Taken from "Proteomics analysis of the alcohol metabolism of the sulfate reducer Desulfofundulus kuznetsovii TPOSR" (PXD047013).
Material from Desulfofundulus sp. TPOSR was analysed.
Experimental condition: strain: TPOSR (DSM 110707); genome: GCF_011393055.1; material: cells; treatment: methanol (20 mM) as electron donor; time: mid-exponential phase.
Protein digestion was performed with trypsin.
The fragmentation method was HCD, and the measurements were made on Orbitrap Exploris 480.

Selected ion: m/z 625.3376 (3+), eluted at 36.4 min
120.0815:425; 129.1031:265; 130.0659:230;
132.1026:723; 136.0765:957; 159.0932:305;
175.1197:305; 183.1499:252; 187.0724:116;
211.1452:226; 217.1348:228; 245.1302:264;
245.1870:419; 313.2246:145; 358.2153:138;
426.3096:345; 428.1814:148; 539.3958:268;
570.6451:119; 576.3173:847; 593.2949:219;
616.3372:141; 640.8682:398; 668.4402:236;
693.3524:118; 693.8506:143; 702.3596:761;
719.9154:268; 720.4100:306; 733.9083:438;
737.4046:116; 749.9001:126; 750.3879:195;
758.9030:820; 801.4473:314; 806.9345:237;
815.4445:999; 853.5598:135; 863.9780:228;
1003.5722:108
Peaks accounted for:
175.12,y1
616.34,y9^2
702.36,y11^2
758.90,y12^2
815.44,y13^2
863.98,y14^2
576.32,y14^3
245.13,b2
358.22,b3
693.35,y11-H2O^2
693.85,y11-NH3^2
749.90,y12-H2O^2
750.39,y12-NH3^2
806.93,y13-NH3^2
217.13,a2
120.08,immonium F
Best candidate: FPLLGDEEMRELLRR
Chance of being right: 90%
Formula: C82H136N24O24S
Calculated monoisotopic mass: 1872.9880 Da
Precursor mass error: +1.6 ppm
Intensity explained: 46%
Bond coverage: 6 of 14